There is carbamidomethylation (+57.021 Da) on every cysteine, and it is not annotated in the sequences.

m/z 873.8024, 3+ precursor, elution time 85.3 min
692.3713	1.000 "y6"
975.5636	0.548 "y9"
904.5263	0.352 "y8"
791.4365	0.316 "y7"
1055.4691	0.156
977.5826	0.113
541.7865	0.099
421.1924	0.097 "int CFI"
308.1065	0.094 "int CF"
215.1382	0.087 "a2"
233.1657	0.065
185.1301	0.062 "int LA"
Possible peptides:
1) ELWNQGAGLLAACFIAIVPGYISR [60%]
2) anything else [40%]

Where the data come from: Sampled organism(s): Mus musculus. Sample conditions: strain: GAN-KP gastric cancer cells; material: extracellular vesicles from conditioned medium. The enzyme used for digestion was trypsin. MS used: Q Exactive.